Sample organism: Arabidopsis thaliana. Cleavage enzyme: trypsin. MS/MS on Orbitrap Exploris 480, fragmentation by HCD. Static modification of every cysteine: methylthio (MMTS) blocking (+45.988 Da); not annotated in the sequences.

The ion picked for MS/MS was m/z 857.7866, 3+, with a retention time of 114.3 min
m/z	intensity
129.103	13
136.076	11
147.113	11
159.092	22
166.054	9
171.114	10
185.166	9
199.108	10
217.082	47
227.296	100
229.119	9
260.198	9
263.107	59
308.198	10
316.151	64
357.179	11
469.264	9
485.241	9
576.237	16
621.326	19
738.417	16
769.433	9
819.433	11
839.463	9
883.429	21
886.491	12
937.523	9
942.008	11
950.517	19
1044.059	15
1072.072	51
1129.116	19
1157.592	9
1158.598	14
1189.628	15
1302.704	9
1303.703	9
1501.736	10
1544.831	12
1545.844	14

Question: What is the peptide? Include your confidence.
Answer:
#1 TDVIGWQNIELISDRPLETMLK - 0.99

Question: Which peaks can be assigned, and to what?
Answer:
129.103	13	y1-H2O
136.076	11	?
147.113	11	y1
159.092	22	imm. W
166.054	9	?
171.114	10	int IG
185.166	9	?
199.108	10	?
217.082	47	b2
227.296	100	?
229.119	9	?
260.198	9	y2
263.107	59	?
308.198	10	?
316.151	64	b3
357.179	11	int NIE
469.264	9	?
485.241	9	?
576.237	16	?
621.326	19	y5
738.417	16	?
769.433	9	?
819.433	11	?
839.463	9	?
883.429	21	?
886.491	12	y15++
937.523	9	?
942.008	11	y16-NH3++
950.517	19	y16++
1044.059	15	?
1072.072	51	y18++
1129.116	19	?
1157.592	9	?
1158.598	14	?
1189.628	15	y10
1302.704	9	y11
1303.703	9	y11 isotope
1501.736	10	?
1544.831	12	y13
1545.844	14	y13 isotope

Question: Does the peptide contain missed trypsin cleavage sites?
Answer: Zero.

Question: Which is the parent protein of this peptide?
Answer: Dihydropyrimidine dehydrogenase (NADP(+)), chloroplastic (PYD1, Q9LVI9), residues 122 to 143 (shared; other genes: 1).